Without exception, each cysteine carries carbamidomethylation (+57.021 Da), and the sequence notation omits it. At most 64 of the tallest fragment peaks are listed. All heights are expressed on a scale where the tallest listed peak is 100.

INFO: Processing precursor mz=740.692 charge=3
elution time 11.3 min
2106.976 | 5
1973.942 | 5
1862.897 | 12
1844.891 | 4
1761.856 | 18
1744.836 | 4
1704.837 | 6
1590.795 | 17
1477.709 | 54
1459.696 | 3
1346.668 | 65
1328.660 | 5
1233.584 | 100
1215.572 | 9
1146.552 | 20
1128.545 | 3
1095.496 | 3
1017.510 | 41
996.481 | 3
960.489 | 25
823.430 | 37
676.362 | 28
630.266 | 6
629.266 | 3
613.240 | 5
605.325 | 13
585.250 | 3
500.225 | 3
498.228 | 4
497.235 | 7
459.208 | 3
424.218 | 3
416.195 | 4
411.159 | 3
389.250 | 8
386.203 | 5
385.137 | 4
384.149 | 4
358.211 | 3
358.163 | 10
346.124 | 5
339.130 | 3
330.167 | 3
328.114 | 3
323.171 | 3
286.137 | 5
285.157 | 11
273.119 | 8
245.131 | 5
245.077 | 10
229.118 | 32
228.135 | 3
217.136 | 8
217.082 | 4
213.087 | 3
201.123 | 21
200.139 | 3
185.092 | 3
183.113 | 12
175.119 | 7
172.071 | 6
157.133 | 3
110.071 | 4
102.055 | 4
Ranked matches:
1. LDETGNLMISEGHFASETIR (high, 99%)
Molecular formula: C94H150N26O34S | Monoisotopic mass: 2219.0528 Da | Neutral mass: 2219.054 Da | Residues whose order the peaks leave open: S16-E17, T18-I19
Peaks accounted for:
immonium E	102.055
immonium H	110.071
internal GN	172.071
y1	175.119
internal NL-CO	200.139
a2	201.123
internal SE	217.082
internal LM-CO	217.136
internal NL	228.135
b2	229.118
internal DE	245.077
internal LM	245.131
internal TGN	273.119
internal GNL	285.157
internal DET-H2O	328.114
a3	330.167
internal DET	346.124
b3	358.163
internal TGNL	386.203
y3	389.250
internal SEGH	411.159
internal GNLM	416.195
b4	459.208
y5	605.325
b6-NH3	613.240
b6	630.266
y6	676.362
y7	823.430
y8	960.489
y18++	996.481
y9	1017.510
y10-H2O	1128.545
y10	1146.552
y11-H2O	1215.572
y11	1233.584
y12-H2O	1328.660
y12	1346.668
y13-H2O	1459.696
y13	1477.709
y14	1590.795
y15	1704.837
y16-NH3	1744.836
y16	1761.856
y17-H2O	1844.891
y17	1862.897
y18-H2O	1973.942
y19	2106.976

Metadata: Peptides were produced with trypsin as the protease. Spectra from Orbitrap Fusion Lumos.